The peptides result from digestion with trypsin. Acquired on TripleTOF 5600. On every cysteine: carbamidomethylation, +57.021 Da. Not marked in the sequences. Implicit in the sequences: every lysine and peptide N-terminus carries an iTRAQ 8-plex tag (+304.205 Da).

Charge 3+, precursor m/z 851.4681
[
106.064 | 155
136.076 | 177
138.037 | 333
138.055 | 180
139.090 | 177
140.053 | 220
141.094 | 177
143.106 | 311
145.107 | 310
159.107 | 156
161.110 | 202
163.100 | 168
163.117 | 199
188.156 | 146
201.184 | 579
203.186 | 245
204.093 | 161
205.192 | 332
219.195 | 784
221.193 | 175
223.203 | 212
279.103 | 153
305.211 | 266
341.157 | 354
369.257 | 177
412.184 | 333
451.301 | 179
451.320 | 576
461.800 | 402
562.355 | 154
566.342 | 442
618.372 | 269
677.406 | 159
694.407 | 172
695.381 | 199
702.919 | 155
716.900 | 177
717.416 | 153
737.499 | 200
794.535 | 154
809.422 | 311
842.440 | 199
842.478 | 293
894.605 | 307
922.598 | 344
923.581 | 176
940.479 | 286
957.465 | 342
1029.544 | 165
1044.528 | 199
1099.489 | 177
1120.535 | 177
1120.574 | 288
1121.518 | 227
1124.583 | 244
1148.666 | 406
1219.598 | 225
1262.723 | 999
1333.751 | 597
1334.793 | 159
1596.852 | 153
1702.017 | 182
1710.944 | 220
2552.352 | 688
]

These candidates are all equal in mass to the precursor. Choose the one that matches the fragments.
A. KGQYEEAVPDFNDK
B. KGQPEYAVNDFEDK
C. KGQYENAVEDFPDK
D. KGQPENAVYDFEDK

The answer is D.

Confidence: secure
Interpreted peaks: 451.320 y1 +K, 566.342 y2 +D, 695.381 y3 +E, 842.440 y4 +F, 957.465 y5 +D, 1120.535 y6 +Y, 1219.598 y7 +V, 737.499 b1 +K, 369.257 b1^2, 794.535 b2 +G, 922.598 b3 +Q, 461.800 b3^2, 1148.666 b5 +PE, 1262.723 b6 +N, 1333.751 b7 +A, 1710.944 b10 +VYD, 894.605 a3, 2552.352 prec, 136.076 Imm-Y, 305.211 whole tag